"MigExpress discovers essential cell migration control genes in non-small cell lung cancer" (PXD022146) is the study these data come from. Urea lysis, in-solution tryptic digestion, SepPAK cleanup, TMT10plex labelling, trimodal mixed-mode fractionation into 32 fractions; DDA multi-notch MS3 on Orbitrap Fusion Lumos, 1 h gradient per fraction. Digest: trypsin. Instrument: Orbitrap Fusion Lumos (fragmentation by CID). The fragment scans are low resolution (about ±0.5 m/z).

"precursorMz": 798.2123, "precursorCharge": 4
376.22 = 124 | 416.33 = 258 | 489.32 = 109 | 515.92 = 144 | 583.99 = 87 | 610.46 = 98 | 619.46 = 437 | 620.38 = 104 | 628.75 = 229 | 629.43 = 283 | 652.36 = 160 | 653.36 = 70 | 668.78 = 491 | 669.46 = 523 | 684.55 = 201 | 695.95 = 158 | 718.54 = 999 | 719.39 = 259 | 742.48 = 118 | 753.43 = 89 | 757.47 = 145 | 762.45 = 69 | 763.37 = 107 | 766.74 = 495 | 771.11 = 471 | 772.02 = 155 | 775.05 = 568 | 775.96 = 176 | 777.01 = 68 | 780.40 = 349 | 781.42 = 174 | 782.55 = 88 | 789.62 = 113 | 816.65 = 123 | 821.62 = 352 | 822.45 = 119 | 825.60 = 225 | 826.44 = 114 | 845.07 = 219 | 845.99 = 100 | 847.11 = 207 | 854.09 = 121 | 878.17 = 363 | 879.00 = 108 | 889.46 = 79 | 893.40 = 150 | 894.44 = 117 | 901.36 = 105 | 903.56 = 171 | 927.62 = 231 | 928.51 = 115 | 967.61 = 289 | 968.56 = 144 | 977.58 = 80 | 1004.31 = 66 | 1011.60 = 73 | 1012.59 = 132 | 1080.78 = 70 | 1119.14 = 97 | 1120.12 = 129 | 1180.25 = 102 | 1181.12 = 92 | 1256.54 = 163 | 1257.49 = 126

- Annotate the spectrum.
  376.22 [y1 +K[TMT6plex]], 489.32 [y2 +L], 652.36 [y3 +Y], 780.40 [y4 +Q], 893.40 [y5 +I], 515.92 [y6++ +H], 1256.54 [y8 +PE], 742.48 [y10++ +VQ], 771.11 [y11++ +G], 821.62 [y12++ +T], 878.17 [y13++ +I], 927.62 [y14++ +V], 1180.25 [y19++], 416.33 [b3++ +[TMT6plex]-EK[TMT6plex]D], 583.99 [b6++ +SFT], 619.46 [b7++ +A], 668.78 [b8++ +V], 718.54 [b9++ +V], 775.05 [b10++ +I], 854.09 [b12++ +TG], 903.56 [b13++ +V], 967.61 [b14++ +Q], 1080.78 [b16++ +PE], 766.74 [b17+++ +H], 763.37 [y4-NH3], 816.65 [b11-H2O++], 845.07 [b12-H2O++], 825.60 [b11++ or y20+++], 901.36 [b4-NH3 or b20+++], 1012.59 [y16++ or y6-H2O], 653.36 [y3 isotope], 781.42 [y4 isotope], 1257.49 [y8 isotope]

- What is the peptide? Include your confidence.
  1) [TMT6plex]-EK[TMT6plex]DSFTAVVITGVQPEHIQYLK[TMT6plex]	high, 99%

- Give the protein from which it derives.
  Structural maintenance of chromosomes flexible hinge domain-containing protein 1 (SMCHD1, A6NHR9), residues 315 to 336.

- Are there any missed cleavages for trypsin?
  The missed-cleavage count is 1, with no cut after K2.

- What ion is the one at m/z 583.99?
  The ion b6++ accounts for m/z 583.99: the first 6 residues (EKDSFT), charge 2+.

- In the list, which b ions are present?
  b3, b6, b7, b8, b9, b10, b12, b13, b14, b16 and b17.